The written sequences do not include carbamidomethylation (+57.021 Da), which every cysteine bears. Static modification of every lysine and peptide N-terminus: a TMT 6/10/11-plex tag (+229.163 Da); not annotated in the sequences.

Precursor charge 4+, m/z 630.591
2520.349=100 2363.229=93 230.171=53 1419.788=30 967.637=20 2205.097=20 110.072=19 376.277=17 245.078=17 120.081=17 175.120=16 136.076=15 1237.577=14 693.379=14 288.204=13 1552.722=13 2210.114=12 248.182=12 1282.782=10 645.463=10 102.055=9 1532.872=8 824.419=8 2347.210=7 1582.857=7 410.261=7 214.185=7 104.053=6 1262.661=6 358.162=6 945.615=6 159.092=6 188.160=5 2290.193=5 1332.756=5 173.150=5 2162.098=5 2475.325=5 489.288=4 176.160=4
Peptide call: TTGFGMIYDSLDYAKK, carrying a sodium ion in place of a proton (+21.982 Da) at an undetermined site
Match confidence: highly likely
Organism: Homo sapiens | Neutral mass: 2518.335 Da
Interpreted peaks: y1 376.277; y4 967.637; y7 1282.782; y8 1419.788; y9 1582.857; b3 489.288; b5 693.379; b6 824.419; b9 1237.577; b12 1552.722; imm(M) 104.053; imm(F) 120.081; imm(Y) 136.076; cleaved tag 230.171

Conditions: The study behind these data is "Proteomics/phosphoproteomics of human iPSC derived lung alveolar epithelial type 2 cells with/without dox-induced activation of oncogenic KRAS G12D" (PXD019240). Material from Homo sapiens was analysed. Conditions of this sample: strain: iPSC line with NKX2-1 GFP and SFTPC tdTomato reporters; material: iPSC-derived alveolar epithelial type 2 cells; genotype: doxycycline-inducible KRAS G12D in AAVS1; extract: whole proteome; tmt mix: doxycycline vs vehicle. The proteins underwent trypsin digestion. MS/MS acquired on Q Exactive HF-X. Charge deconvolution was applied to those fragments whose charge was readable.